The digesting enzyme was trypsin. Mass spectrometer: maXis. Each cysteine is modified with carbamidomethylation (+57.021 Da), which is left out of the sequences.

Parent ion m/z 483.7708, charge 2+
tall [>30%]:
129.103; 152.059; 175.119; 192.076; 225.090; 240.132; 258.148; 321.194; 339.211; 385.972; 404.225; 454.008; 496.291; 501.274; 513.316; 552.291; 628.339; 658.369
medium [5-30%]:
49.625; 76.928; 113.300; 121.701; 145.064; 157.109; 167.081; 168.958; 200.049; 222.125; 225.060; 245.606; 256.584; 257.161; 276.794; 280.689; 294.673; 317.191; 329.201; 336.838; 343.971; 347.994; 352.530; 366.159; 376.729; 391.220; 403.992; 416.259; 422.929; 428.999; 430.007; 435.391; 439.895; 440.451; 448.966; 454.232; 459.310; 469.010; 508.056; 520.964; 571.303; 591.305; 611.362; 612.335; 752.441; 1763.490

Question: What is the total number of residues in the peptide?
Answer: 9 residues in total.

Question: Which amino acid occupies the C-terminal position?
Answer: Arginine, i.e. R.

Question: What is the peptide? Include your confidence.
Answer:
  [-17.0265]-QKVDPVAAR	99%

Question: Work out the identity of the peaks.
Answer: 157.109 is y1-H2O; 175.119 is y1; 222.125 is b2-H2O; 240.132 is b2; 257.161 is y5²⁺; 317.191 is y3; 321.194 is b3-H2O; 416.259 is y4; 454.232 is b4; 496.291 is y5-NH3; 513.316 is y5; 628.339 is y6

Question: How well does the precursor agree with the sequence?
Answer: m/z calculated: 483.7720. Resulting error: -2.5 ppm.

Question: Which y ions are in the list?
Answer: y1, y3, y4, y5 and y6.

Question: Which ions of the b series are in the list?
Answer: b2 and b4.

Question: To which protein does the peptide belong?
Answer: Uncharacterized protein (CHLRE_11g467757v5, A0A2K3D7X7), residues 339 to 347.